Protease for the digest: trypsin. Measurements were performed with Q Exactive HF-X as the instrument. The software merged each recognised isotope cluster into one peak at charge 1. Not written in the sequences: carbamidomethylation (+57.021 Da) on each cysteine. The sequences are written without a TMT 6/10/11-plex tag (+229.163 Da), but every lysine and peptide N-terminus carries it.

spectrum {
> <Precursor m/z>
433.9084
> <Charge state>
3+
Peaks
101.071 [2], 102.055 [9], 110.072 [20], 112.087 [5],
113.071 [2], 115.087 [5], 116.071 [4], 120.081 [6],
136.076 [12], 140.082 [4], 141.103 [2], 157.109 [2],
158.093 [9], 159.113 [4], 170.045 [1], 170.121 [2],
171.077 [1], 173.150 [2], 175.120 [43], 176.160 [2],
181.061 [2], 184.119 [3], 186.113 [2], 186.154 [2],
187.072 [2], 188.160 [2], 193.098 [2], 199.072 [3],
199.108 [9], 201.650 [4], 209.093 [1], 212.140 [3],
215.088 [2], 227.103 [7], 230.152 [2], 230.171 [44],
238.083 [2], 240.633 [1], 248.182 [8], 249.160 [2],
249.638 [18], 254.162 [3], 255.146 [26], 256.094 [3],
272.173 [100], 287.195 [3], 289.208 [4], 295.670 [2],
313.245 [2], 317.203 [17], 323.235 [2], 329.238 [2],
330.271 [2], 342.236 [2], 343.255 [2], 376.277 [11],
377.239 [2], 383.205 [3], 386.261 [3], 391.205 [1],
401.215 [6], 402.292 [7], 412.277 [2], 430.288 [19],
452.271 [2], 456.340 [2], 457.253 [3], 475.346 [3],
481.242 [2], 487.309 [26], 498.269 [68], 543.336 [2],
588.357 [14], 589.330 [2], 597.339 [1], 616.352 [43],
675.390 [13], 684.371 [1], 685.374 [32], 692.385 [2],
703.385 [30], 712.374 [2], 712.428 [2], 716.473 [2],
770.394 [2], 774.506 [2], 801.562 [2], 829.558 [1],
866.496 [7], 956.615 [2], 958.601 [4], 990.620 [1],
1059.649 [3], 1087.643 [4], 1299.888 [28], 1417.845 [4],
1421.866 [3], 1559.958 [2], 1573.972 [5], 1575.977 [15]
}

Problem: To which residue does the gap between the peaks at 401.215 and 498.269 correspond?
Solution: The residue mass of proline (P) is 97.053, which matches the gap of 97.054.

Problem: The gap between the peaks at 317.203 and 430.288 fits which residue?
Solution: The match is leucine or isoleucine (L/I): gap 113.085, residue mass 113.084.

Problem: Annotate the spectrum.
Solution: 102.055 [imm. E] | 112.087 [imm. R-NH3] | 157.109 [y1-H2O] | 158.093 [y1-NH3] | 175.120 [y1] | 187.072 [internal-GE] | 199.108 [internal-PE-CO] | 209.093 [internal-PE-H2O] | 227.103 [internal-PE] | 230.171 [tag ion] | 240.633 [y4-H2O^2] | 249.638 [y4^2] | 254.162 [y2-H2O] | 255.146 [y2-NH3] | 272.173 [y2] | 289.208 [a1] | 317.203 [b1] | 383.205 [y3-H2O] | 401.215 [y3] | 402.292 [a2] | 412.277 [b2-H2O] | 430.288 [b2] | 481.242 [y4-NH3] | 487.309 [b3] | 498.269 [y4] | 588.357 [a4] | 597.339 [y5] | 616.352 [b4] | 675.390 [a5] | 684.371 [y6] | 685.374 [b5-H2O] | 703.385 [b5]

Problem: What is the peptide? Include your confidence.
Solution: SIGESVPEPR
Reliability: secure

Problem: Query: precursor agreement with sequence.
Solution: The theoretical m/z is 433.9084, which gives an error of 0.0 ppm.

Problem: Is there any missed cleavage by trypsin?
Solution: Zero missed sites.